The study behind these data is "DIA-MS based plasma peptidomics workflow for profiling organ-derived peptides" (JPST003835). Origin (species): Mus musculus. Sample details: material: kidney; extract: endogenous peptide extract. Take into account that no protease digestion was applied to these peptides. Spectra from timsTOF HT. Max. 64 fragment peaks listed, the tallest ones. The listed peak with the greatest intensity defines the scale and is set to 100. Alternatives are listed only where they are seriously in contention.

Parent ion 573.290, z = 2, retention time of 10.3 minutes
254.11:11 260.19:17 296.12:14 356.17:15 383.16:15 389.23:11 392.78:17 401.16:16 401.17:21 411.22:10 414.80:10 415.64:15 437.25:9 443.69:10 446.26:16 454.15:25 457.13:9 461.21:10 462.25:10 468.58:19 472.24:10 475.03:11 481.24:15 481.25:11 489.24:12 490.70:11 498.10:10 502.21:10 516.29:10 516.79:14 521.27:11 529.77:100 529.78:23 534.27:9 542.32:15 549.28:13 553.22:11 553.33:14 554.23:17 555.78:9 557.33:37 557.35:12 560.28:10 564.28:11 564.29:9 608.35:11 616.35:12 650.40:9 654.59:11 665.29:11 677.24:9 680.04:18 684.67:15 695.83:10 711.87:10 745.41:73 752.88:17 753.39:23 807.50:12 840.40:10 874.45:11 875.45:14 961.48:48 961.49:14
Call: SPSESTPAELK [very high]
Modifications: none | Share of listed intensity explained: 34% | Backbone bonds with an ion: 7 of 10 | Precursor neutral mass: 1144.565 Da | Order not fixed by the main ion series: S5-T6, P7-A8, L10-K11
Peaks accounted for: 260.19 = y2, 389.23 = y3, 557.33 = y5, 745.41 = y7, 874.45 = y8, 961.49 = y9, 481.25 = y9^2+, 529.77 = y10^2+, 401.17 = b4, 472.24 = y9-H2O^2+, 254.11 = b3-H2O, 383.16 = b4-H2O, 564.28 = parent-H2O^2+, 411.22 = PAEL internal